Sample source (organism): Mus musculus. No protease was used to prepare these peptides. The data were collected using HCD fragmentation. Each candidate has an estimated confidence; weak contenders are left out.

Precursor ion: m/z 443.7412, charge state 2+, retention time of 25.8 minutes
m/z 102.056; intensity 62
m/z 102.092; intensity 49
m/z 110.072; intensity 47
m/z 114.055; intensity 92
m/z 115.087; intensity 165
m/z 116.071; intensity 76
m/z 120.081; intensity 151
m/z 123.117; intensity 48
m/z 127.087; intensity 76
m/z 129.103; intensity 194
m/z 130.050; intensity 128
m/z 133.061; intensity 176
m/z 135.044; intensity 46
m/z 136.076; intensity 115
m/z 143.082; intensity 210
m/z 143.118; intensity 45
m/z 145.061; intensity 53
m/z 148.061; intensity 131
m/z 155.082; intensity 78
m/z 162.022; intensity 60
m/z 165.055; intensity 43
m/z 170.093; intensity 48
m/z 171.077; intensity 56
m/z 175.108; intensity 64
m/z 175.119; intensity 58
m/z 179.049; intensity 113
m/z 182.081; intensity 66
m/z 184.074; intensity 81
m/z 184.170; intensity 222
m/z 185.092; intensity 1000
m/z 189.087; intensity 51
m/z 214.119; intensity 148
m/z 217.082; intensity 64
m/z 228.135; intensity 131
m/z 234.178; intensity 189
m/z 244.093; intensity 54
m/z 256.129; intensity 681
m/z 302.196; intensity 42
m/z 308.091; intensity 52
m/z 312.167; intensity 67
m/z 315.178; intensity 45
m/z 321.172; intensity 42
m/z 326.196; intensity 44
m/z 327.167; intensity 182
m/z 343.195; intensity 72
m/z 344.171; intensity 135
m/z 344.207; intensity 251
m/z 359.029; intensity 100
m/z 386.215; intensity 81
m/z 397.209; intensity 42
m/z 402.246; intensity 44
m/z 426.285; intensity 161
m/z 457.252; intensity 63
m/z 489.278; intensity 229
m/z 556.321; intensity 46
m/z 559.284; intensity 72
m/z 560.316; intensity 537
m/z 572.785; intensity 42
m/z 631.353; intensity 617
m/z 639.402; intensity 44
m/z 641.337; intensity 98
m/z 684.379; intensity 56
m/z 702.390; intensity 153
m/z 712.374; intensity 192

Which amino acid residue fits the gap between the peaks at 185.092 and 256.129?
Measured gap 71.037 versus residue mass 71.037: a match to alanine (A).

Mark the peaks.
175.108 is y2 +VG, 402.246 is y4 +RA, 489.278 is y5 +S, 560.316 is y6 +A, 631.353 is y7 +A, 702.390 is y8 +A, 114.055 is b1 +(ac)-A, 185.092 is b2 +A, 256.129 is b3 +A, 327.167 is b4 +A, 641.337 is b7 +ASR, 321.172 is b7^2, 712.374 is b8 +A, 684.379 is y8-H2O, 312.167 is b7-H2O^2, 228.135 is a3, 115.087 is AA-CO internal, 143.082 is AA internal, 214.119 is AAA internal, 315.178 is ASR internal, 386.215 is AASR internal

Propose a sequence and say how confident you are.
1. (ac)-AAAAASRAVG - 0.99

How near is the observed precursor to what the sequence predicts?
Referenced to the computed m/z of 443.7407, the error is +1.1 ppm.

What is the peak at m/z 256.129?
m/z 256.129 is due to b3, that is, the first 3 residues (AAA), charge 1+.

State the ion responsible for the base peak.
At m/z 185.092 the ion is b2, which denotes the first 2 residues (AA), charge 1+.

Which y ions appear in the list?
y2, y4, y5, y6, y7 and y8.